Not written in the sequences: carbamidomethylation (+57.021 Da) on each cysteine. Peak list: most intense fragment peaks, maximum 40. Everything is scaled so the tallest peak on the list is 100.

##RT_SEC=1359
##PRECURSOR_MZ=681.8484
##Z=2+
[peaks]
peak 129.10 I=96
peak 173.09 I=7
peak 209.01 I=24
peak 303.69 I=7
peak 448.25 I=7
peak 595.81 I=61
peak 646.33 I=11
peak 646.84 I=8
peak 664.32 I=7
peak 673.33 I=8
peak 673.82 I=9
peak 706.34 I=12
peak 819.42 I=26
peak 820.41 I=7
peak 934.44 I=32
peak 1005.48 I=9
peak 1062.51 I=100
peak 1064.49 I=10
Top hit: ATKGADIEETATR
Estimated confidence: very high
Mods: none
Chemical formula: C55H95N17O23
Precursor mass error: +2.6 ppm
Explained intensity: 62%
Bonds covered: 8 of 12
Peaks accounted for:
173.09,b2
448.25,y4
595.81,y11 2+
646.33,y12 2+
673.33,precursor-NH3 2+
706.34,y6
819.42,y7
934.44,y8
1005.48,y9
1062.51,y10

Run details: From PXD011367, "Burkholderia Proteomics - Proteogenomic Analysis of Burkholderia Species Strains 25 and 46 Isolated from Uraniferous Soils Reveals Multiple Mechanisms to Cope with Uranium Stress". Species: Burkholderia sp. H5.7(2011). Conditions of this sample: strain: SRS-46; genome: SAMN08567954; material: cells; treatment: untreated (no uranium); dose: 0 µM uranium; time: 1 day; medium: 4 M medium with 0.04% yeast extract. For digestion, trypsin was used. Spectra from Q Exactive.